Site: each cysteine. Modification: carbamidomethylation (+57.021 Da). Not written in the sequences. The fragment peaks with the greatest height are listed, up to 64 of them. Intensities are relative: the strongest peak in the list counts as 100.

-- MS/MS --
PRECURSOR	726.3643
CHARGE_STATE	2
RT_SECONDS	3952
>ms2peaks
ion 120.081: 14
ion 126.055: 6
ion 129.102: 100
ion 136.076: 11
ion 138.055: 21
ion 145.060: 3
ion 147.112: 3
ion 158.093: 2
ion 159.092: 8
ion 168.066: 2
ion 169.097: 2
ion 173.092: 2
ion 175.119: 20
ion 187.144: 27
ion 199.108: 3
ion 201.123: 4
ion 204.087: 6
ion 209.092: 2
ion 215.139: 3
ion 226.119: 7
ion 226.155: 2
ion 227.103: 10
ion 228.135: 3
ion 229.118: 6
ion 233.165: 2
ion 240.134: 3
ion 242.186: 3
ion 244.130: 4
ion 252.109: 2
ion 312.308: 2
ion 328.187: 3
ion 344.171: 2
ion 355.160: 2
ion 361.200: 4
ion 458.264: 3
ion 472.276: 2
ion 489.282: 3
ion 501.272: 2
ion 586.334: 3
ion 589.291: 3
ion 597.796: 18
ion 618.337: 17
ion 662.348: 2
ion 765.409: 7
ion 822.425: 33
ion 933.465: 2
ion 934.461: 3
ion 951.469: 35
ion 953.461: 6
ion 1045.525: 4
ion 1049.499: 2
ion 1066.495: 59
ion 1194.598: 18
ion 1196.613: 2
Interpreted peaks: 1066.495 is y9, 951.469 is y8, 822.425 is y7, 175.119 is y1, 1194.598 is y10, 597.796 is y10++, 618.337 is y5, 120.081 is imm. F, 159.092 is imm. W, 765.409 is y6, 201.123 is int SL, 361.200 is y2, 244.130 is int KD, 242.186 is int IK, 240.134 is b2-H2O, 145.060 is b1, 589.291 is y10-NH3++, 934.461 is y8-H2O iso1, 344.171 is b6++, 933.465 is y8-H2O, 501.272 is b4, 158.093 is y1-NH3
Suggested sequence: (+43.01)-TIKDEGFGSLWR
Certainty: probable
Runners-up: nothing close
Molecular formula: C65H98N18O20; Monoisotopic mass: 1450.7205 Da; Precursor error: -4.4 ppm; Share of listed intensity explained: 51%; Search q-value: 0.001

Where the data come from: The sample is from Arabidopsis thaliana. Proteolytic enzyme: trypsin. Which instrument and fragmentation? Q Exactive HF and HCD.